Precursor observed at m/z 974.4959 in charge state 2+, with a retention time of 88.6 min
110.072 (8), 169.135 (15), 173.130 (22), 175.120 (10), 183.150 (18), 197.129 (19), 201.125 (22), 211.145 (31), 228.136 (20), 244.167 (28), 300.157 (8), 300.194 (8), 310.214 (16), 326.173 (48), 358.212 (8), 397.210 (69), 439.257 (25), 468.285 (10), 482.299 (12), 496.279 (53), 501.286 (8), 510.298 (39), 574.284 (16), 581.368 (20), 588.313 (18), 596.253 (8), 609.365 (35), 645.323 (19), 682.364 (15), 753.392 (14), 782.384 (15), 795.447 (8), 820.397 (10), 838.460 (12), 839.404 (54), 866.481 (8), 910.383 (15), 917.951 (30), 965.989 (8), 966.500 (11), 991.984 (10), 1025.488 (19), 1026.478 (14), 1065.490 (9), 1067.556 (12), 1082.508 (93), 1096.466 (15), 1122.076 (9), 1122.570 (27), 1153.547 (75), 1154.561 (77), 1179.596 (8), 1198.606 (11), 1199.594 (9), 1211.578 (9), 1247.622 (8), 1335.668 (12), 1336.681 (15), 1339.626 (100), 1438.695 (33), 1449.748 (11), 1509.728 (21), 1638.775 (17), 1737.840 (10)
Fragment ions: 244.167 y2 +PK; 358.212 y3 +N; 574.284 y5 +SE; 645.323 y6 +A; 782.384 y7 +H; 839.404 y8 +G; 1025.488 y9 +W; 1082.508 y10 +G; 1153.547 y11 +A; 1339.626 y12 +W; 1438.695 y13 +V; 1509.728 y14 +A; 1638.775 y15 +Q(deam); 1737.840 y16 +V; 917.951 y17++ +P; 211.145 b2 +IP; 310.214 b3 +V; 439.257 b4 +Q(deam); 510.298 b5 +A; 609.365 b6 +V; 795.447 b7 +W; 866.481 b8 +A; 1065.490 y10-NH3; 183.150 a2; 482.299 a5; 581.368 a6; 965.989 parent-NH3++; 169.135 int PV-CO; 197.129 int PV; 300.157 int VQ(deam)A; 326.173 int PVQ(deam); 397.210 int PVQ(deam)A; 496.279 int PVQ(deam)AV; 682.364 int PVQ(deam)AVW; 110.072 imm(H)
Possible identities:
#1 IPVQ(deam)AVWAGWGHASENPK [almost certain]
Modifications: deamidation on Q4; Error: +6.9 ppm; Order taken from the database: S14-E15, P17-K18

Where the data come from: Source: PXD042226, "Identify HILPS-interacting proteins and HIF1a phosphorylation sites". Material from Homo sapiens was analysed. The sample: material: RNA pull-down eluate; treatment: bait: biotinylated sense HILPS RNA. Digestion: trypsin. How were the spectra acquired? On Q Exactive, using HCD.